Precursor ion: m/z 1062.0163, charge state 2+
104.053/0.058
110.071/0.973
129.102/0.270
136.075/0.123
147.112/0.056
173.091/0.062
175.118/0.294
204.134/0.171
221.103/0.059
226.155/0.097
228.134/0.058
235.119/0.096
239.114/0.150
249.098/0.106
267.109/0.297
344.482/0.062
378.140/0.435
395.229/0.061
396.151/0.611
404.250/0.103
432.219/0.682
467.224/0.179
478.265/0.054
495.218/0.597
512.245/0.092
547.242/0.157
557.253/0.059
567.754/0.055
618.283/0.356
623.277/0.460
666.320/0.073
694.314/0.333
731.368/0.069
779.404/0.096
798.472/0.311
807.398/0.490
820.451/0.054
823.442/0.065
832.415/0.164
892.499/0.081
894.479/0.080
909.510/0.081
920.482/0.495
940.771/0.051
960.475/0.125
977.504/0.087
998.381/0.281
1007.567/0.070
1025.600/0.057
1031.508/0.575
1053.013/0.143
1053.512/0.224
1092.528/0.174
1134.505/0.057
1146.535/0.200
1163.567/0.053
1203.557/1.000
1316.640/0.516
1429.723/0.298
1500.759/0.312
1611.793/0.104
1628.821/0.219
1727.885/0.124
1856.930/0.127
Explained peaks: imm H = 110.071 | y1 = 175.118 | int. VQ = 228.134 | a2 = 239.114 | b2-H2O = 249.098 | b2 = 267.109 | b3-H2O = 378.140 | b3 = 396.151 | y3 = 432.219 | a4 = 467.224 | b4 = 495.218 | y4 = 547.242 | y5 = 618.283 | b5 = 623.277 | a6 = 666.320 | b6 = 694.314 | y6 = 731.368 | a7 = 779.404 | b7 = 807.398 | y7 = 832.415 | b8 = 920.482 | y8 = 960.475 | b9 = 977.504 | y9 = 1031.508 | precursor-H2O²⁺ = 1053.013 | precursor-NH3²⁺ = 1053.512 | b10 = 1092.528 | y10 = 1146.535 | b11 = 1163.567 | y11 = 1203.557 | y12 = 1316.640 | y13 = 1429.723 | y14 = 1500.759 | y15-NH3 = 1611.793 | y15 = 1628.821 | y16 = 1727.885 | y17 = 1856.930
Proposed peptide: HEEVQALLGDAQTIADQER
Assignment confidence: 0.90
Mods: none | Chemical formula: C88H143N27O34 | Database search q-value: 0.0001 | Order not fixed by the main ion series: H1-E2, Q17-E18

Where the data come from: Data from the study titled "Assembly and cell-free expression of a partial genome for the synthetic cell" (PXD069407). Sample details: material: cell-free expression reaction (PURE system); time: 16 h at 37 °C; extract: tryptic digest. Digested with trypsin. Tandem mass spectra were obtained on Q Exactive.